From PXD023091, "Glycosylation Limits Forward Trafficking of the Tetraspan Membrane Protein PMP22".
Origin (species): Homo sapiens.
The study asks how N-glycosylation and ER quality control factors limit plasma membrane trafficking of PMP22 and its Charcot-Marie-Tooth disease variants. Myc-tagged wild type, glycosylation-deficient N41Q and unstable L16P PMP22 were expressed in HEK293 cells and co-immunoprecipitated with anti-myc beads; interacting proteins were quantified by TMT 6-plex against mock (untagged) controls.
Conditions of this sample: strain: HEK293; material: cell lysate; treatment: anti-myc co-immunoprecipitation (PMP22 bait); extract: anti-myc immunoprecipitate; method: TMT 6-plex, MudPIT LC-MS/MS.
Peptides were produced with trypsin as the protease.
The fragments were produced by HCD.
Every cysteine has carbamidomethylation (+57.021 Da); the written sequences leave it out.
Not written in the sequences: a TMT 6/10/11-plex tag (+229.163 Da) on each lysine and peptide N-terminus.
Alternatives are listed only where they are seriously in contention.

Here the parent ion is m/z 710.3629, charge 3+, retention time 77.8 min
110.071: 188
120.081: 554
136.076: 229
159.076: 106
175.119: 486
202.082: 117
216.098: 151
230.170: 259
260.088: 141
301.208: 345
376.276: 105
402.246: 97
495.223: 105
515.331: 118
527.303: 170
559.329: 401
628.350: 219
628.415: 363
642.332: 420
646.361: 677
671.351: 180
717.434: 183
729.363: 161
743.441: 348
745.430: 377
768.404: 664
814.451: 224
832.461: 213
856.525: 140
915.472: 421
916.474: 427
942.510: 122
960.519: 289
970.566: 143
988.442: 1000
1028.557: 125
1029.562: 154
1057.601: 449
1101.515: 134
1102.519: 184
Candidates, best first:
- APEDSSGDLIFPSYFVR, 0.99
Chemical formula: C95[13C]4H146N21[15N]O30 | Monoisotopic mass: 2128.0680 Da | Share of listed intensity explained: 52% | Protein match: Intermembrane lipid transfer protein VPS13D (VPS13D, Q5THJ4) | Location: 2178-2194 | Organism: Homo sapiens | Order taken from the database: P2-E3, S6-D8, S13-V16
Fragment annotation: 988.442 b8, 768.404 y6, 120.081 immonium F, 175.119 y1, 916.474 y7 iso1, 915.472 y7, 642.332 b4, 301.208 b1, 230.170 cleaved tag, 136.076 immonium Y, 671.351 y5, 527.303 b3, 729.363 b5, 1029.562 y8 iso1, 260.088 int(SGD), 1028.557 y8, 495.223 int(FPSY)